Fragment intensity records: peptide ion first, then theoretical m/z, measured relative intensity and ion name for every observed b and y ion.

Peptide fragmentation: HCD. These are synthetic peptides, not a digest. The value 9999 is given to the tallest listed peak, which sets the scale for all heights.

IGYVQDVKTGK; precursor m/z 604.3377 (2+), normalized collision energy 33
	147.113=1100 y_1
	171.113=1800 b_2
	204.134=1700 y_2
	305.182=3300 y_3
	334.176=6401 b_3
	388.219=1000 y_7²⁺
	433.277=3601 y_4
	437.753=1800 y_8²⁺
	519.285=1500 y_9²⁺
	532.345=3401 y_5
	547.796=2600 y_10²⁺
	647.372=5400 y_6
	775.431=9999 y_7
	874.499=6801 y_8
	1037.563=1899 y_9
	1094.584=5297 y_10

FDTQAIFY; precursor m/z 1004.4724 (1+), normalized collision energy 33
	263.103=2800 b_2
	329.150=1500 y_2
	364.150=3100 b_3
	492.209=2400 b_4
	563.246=9999 b_5
	676.330=1300 b_6

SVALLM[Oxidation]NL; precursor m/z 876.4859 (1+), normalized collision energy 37
	187.108=4899 b_2
	246.145=500 y_2
	258.145=9999 b_3
	371.229=2099 b_4
	393.180=1000 y_3
	484.313=300 b_5
	506.264=200 y_4

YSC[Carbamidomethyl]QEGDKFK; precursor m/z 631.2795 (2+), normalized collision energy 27
	147.113=1899 y_1
	251.103=2400 b_2
	294.181=2199 y_2
	411.133=800 b_3
	422.276=2800 y_3
	506.232=8300 y_8²⁺
	537.303=200 y_4
	539.192=900 b_4
	549.748=9999 y_9²⁺
	594.325=3300 y_5
	668.234=1000 b_5
	723.367=3100 y_6
	840.283=1300 b_7
	851.426=2500 y_7
	968.378=700 b_8
	1011.456=3999 y_8
	1098.488=2500 y_9
	1115.446=1899 b_9

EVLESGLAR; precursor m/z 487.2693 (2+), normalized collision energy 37
	175.119=3200 y_1
	229.118=2500 b_2
	246.156=1000 y_2
	359.240=300 y_3
	416.262=2400 y_4
	503.294=9999 y_5
	632.336=7099 y_6
	745.420=6899 y_7
	844.489=100 y_8

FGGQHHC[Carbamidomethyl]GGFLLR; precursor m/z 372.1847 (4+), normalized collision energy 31
	175.119=4299 y_1
	201.147=300 y_3²⁺
	205.097=600 b_2
	262.119=300 b_3
	264.122=200 b_5²⁺
	275.447=200 b_7³⁺
	288.203=9999 y_2
	294.454=200 b_8³⁺
	332.651=300 b_6²⁺
	401.287=5400 y_3
	412.666=300 b_7²⁺
	441.177=800 b_8²⁺
	446.888=200 y_12³⁺
	469.688=3100 b_9²⁺
	480.248=500 y_8²⁺
	527.236=300 b_5
	543.222=200 b_10²⁺
	548.355=700 y_4
	548.777=300 y_9²⁺
	605.377=600 y_5
	662.398=700 y_6
	664.295=500 b_6
	822.429=500 y_7
	938.369=800 b_9

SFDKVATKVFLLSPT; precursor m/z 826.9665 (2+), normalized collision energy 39
	120.066=200 y_1
	217.118=9999 y_2
	235.108=1300 b_2
	304.150=1300 y_3
	350.135=1000 b_3
	478.230=700 b_4
	577.298=2099 b_5
	648.335=900 b_6
	749.383=400 b_7
	877.478=200 b_8
	976.546=300 b_9
	1123.615=100 b_10
	1236.699=100 b_11

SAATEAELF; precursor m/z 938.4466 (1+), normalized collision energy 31
	159.076=5229 b_2
	166.086=2500 y_1
	230.114=7270 b_3
	279.170=4091 y_2
	331.161=8183 b_4
	460.204=8637 b_5
	531.241=9999 b_6
	660.284=8183 b_7